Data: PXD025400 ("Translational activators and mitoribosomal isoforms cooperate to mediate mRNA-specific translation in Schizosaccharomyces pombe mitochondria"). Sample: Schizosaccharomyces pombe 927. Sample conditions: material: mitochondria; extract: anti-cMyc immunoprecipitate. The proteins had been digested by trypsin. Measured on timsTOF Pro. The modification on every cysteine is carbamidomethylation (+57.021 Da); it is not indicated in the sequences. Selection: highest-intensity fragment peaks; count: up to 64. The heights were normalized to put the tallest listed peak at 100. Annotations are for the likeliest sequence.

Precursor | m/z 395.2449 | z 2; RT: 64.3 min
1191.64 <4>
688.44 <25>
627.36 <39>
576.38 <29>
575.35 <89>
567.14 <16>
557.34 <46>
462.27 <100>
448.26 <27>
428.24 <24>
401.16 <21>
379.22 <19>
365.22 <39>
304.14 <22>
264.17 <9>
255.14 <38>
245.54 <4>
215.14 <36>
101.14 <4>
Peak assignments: 365.22 (y_3+) | 462.27 (y_4+) | 575.35 (y_5+) | 688.44 (y_6+) | 215.14 (b_2+)
First choice: TLLPAFK, probability 98%
Chemical formula: C39H64N8O9 | Theoretical neutral mass: 788.4796 Da | Precursor mass error: -5.5 ppm | Protein: PX domain-containing protein C1450.12 (SPCC1450.12, Q9Y7N9) | Protein positions: 797-803 | Taxon: Schizosaccharomyces pombe | Observed mass: 788.475 Da | Residues the ladder does not order: A5-K7